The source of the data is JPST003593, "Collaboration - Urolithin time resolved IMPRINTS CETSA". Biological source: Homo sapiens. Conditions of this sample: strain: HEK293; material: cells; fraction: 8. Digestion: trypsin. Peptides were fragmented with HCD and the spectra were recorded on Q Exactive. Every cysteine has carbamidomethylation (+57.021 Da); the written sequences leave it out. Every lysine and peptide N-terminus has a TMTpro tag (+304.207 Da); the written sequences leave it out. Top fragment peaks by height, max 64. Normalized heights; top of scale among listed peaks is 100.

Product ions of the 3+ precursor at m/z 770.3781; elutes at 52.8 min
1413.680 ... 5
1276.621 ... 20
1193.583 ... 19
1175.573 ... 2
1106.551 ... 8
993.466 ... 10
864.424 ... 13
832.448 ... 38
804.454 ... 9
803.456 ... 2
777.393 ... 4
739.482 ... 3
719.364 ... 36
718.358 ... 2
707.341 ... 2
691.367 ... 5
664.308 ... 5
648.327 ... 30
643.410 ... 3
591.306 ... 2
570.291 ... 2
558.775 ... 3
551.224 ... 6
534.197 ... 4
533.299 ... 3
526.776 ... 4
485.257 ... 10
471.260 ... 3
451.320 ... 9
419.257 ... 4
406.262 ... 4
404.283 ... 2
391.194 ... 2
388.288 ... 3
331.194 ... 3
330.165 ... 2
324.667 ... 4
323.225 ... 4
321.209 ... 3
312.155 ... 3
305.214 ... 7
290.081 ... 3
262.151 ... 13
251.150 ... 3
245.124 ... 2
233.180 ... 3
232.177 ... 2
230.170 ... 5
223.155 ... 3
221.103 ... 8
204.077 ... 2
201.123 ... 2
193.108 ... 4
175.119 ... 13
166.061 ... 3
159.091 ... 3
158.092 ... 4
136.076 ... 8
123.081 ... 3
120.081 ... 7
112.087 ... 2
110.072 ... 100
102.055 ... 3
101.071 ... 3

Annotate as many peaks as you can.
y1 +R at 175.12; y2 +S at 262.15; y3 +E at 391.19; y4 +C at 551.22; y5 +I at 664.31; y6 +L at 777.39; y7 +S at 864.42; y8 +E at 993.47; y9 +L at 1106.55; y10 +S at 1193.58; b1 +N at 419.26; b2 +N at 533.30; b3 +D at 648.33; b4 +A at 719.36; b5 +L at 832.45; b6^2+ +H at 485.26; b7^2+ +M[+15.9949] at 558.78; y1-NH3 at 158.09; y2-NH3 at 245.12; y4-NH3 at 534.20; y10-H2O at 1175.57; y11-CH4SO at 1276.62; y12-CH4SO at 1413.68; a4 at 691.37; a5 at 804.45; internal-SL at 201.12; internal-LH-CO at 223.16; internal-LH at 251.15; internal-CE at 290.08; internal-SLE-H2O at 312.16; internal-SLE at 330.17; immonium E at 102.06; immonium H at 110.07; immonium R-NH3 at 112.09; tag ion at 305.21

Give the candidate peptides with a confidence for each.
NNDALHM[+15.9949]SLESLICESR
Conf.: 99%

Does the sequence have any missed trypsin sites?
The peptide contains none.

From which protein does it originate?
Unconventional myosin-VI (MYO6, Q9UM54), residues 597 to 613.

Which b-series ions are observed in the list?
b1, b2, b3, b4, b5, b6 and b7.

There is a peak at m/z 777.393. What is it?
The signal at m/z 777.393 is annotated y6: the last 6 residues (LICESR), charge 1+.